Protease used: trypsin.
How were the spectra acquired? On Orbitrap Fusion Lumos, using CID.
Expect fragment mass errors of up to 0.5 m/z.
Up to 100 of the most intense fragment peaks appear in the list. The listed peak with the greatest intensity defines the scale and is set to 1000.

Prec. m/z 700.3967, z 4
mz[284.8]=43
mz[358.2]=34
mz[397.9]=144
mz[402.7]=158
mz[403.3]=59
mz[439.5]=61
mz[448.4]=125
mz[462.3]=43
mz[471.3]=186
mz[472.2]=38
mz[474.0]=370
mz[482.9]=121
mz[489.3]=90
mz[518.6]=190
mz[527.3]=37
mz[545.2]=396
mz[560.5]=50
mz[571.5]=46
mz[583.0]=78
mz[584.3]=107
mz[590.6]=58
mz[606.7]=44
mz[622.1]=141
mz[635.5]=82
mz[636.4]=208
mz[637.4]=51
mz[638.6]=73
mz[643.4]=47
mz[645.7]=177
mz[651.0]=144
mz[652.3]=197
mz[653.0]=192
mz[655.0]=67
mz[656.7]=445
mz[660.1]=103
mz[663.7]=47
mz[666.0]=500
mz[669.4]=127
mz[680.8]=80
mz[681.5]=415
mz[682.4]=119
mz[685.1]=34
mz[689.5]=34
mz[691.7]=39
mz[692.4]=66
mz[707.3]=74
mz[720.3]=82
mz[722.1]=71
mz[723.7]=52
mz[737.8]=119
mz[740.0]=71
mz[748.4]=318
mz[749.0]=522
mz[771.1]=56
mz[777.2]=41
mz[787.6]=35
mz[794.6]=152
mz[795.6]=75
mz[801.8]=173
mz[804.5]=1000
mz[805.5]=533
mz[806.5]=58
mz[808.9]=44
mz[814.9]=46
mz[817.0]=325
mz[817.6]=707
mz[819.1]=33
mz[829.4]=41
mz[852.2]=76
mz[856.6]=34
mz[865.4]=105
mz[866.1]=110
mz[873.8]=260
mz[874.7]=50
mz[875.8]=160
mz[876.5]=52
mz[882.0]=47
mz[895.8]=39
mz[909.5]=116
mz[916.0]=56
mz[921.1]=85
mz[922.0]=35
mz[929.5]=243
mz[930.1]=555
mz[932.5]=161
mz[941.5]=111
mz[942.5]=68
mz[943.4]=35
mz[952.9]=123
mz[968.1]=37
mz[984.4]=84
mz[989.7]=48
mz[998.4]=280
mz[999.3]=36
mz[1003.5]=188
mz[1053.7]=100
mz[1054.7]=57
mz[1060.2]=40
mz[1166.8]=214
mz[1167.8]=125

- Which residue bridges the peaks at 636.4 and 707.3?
  The observed gap, 70.9, agrees with the residue mass of alanine (A), 71.0.

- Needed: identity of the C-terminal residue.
  Arginine (R).

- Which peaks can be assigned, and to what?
  804.5 = y8, 805.5 = y8 iso1, 666.0 = b16(3+), 681.5 = b4, 545.2 = y15(3+), 817.0 = y15(2+), 748.4 = y14(2+), 998.4 = b16(2+), 873.8 = y16(2+), 929.5 = b15(2+), 1166.8 = b9, 636.4 = y6, 1003.5 = y19(2+), 471.3 = b2 or y5-H2O, 801.8 = b13(2+), 875.8 = b23(3+), 794.6 = b5, 669.4 = y19(3+), 1167.8 = b9 iso1, 952.9 = y18(2+), 682.4 = b4 iso1, 737.8 = b12(2+), 909.5 = y17(2+), 941.5 = y9, 1053.7 = b8, 489.3 = y5, 635.5 = y18(3+), 720.3 = y13(2+), 795.6 = b5 iso1, 707.3 = y7, 942.5 = y9 iso1, 1054.7 = b8 iso1, 637.4 = y6 iso1, 358.2 = b1, 689.5 = y7-H2O

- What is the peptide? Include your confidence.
    [TMT6plex]-QLPLLTSALHGLQQQHPAFSGVAR: 99%

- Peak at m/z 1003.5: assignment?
  m/z 1003.5 is due to y19(2+), that is, the last 19 residues (TSALHGLQQQHPAFSGVAR), charge 2+.